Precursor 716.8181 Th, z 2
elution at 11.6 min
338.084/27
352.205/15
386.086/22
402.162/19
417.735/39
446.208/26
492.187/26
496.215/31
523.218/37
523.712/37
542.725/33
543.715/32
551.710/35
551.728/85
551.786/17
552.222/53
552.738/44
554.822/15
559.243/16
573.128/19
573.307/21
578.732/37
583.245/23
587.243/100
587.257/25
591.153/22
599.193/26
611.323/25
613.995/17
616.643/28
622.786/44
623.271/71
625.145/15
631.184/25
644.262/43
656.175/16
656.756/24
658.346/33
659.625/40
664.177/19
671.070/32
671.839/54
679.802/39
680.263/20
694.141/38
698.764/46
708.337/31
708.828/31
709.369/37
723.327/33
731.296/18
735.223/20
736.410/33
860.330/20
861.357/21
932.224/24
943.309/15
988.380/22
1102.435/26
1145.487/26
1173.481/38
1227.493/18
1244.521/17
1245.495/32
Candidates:
1. [Acetyl]-ADRDSGSEQGGAALG [99%]
Mods: acetylation on the N-terminus | Formula: C55H89N19O26 | Calculated monoisotopic mass: 1431.6226 Da | Cleavages seen: 9 of 14 | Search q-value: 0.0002 | Protein match: Transcriptional activator protein Pur-alpha (Pura, P42669)
Peak identities: 587.243: b5 | 551.728: b11^2 | 644.262: b6 | 1173.481: b12 | 578.732: b12-17^2 | 523.218: b10^2 | 542.725: b11-18^2 | 1102.435: b11 | 1145.487: a12 | 988.380: b9 | 573.307: y7 | 860.330: b8 | 402.162: internal GSEQ | 731.296: b7 | 1227.493: b13-17 | 1244.521: b13

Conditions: Origin (species): Mus musculus. Sample conditions: material: liver; extract: endogenous peptide extract. Protease: none. What were the spectra measured on? timsTOF HT.